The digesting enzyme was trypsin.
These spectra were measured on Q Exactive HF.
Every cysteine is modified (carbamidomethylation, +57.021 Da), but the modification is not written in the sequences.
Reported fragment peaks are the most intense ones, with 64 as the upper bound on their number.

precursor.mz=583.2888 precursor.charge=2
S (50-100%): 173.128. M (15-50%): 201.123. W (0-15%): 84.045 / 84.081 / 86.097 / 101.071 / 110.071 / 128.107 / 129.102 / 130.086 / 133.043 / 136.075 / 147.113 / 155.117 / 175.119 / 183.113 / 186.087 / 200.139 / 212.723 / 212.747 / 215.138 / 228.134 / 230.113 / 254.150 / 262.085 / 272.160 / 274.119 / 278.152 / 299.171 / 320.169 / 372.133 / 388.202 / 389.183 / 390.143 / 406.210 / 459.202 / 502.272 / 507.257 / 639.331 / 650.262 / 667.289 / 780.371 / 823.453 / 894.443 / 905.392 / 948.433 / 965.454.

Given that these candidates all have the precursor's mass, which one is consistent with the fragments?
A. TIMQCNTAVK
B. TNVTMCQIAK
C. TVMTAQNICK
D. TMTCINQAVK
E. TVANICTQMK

Best fit: E

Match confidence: confident, 99%
Interpreted peaks: 147.113 y1; 278.152 y2; 406.210 y3; 507.257 y4; 667.289 y5; 780.371 y6; 965.454 y8; 201.123 b2; 272.160 b3; 129.102 y1-H2O; 130.086 y1-NH3; 388.202 y3-H2O; 389.183 y3-NH3; 650.262 y5-NH3; 948.433 y8-NH3; 183.113 b2-H2O; 254.150 b3-H2O; 173.128 a2; 186.087 AN internal; 200.139 NI-CO internal; 228.134 NI internal; 230.113 TQ internal; 262.085 CT internal; 274.119 IC internal; 299.171 ANI internal; 372.133 CTQ-H2O internal; 390.143 CTQ internal; 459.202 ANIC internal; 84.045 Q-NH3 immonium; 84.081 K-NH3 immonium; 86.097 L/I immonium; 101.071 Q immonium; 133.043 C(cam) immonium